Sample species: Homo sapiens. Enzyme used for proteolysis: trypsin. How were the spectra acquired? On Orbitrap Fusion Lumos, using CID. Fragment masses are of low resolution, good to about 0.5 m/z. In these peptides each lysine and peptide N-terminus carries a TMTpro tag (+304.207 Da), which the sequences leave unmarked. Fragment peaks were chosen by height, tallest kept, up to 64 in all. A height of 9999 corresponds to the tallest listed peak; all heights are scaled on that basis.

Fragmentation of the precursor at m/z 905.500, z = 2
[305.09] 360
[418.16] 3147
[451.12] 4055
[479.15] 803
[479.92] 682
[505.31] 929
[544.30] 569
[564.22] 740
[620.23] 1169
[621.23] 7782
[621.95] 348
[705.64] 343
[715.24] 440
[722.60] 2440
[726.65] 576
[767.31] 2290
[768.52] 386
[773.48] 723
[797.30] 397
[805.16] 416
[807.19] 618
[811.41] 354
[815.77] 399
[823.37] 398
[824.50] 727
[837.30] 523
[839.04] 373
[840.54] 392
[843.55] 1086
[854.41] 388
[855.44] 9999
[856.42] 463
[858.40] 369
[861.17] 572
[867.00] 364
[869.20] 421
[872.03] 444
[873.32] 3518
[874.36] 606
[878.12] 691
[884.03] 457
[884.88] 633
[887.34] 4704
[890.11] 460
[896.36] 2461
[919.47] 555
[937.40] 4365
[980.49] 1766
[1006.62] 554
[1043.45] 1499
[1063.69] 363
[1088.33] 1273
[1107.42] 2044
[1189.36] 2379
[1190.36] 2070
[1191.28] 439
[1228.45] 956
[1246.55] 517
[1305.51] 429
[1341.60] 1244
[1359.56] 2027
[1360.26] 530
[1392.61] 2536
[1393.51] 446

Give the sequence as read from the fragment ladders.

For precursor m/z 905.500 and charge 2+: neutral mass 1808.985 Da.

We read the y series from the C-terminus, starting from water plus a proton (19.018):
y1 451.12: +432.10 = K(+304.21)
y2 564.22: +113.10 = L/I
y3 621.23: +57.01 = G
y5 873.32: +252.09 = maybe D + H; order not shown
y7 1043.45: +170.13 = maybe A + V, or G + L/I; order not shown
y9 1305.51: +262.06 = maybe D + F, or D + M(+15.99), or M + M, or V + Y; order not shown
y10 1392.61: +87.10 = S
Step from the final y ion to the whole peptide (MH+): 417.38 = L/I with the terminal +304.21

The b series goes from the N-terminus, and its starting value is a proton (1.007):
b1 418.16: +417.15 = L/I with the terminal +304.21
b2 505.31: +87.15 = S
b3 620.23: +114.92 = D
b4 767.31: +147.08 = F
b6 937.40: +170.09 = maybe A + V, or G + L/I; order not shown
b(n) 1088.33: +150.93 = a stretch of undetermined residues
b(n) 1189.36: +101.03 = T
b(n) 1246.55: +57.19 = G
b(n) 1359.56: +113.01 = L/I
From the final b ion to the full peptide (MH+, water subtracted): 432.42 = K(+304.21)

Combined: LSDF<170.09><150.93>TGLK. These steps give only the mass of each gap. Leu and Ile weigh the same, so both are written L.

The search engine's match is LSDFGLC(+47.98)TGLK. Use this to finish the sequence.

- GL: calculated 170.106, observed 170.09
- C(+47.98): calculated 150.994, observed 150.93
The peptide's calculated mass is 1808.984 Da.

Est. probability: 0.90
Assignments: 621.23 y(3) | 937.40 b(6) | 451.12 y(1) | 873.32 y(5) | 418.16 b(1) | 1392.61 y(10) | 896.36 prec-18^2 | 1189.36 b(8) | 767.31 b(4) | 1190.36 b(8) iso1 | 1359.56 b(10) | 1043.45 y(7) | 1088.33 b(7) | 1341.60 b(10)-18 | 620.23 b(3) | 1228.45 b(9)-18 | 505.31 b(2) | 564.22 y(2) | 874.36 y(5) iso1 | 919.47 b(6)-18 | 1246.55 b(9) | 1393.51 y(10) iso1 | 1305.51 y(9)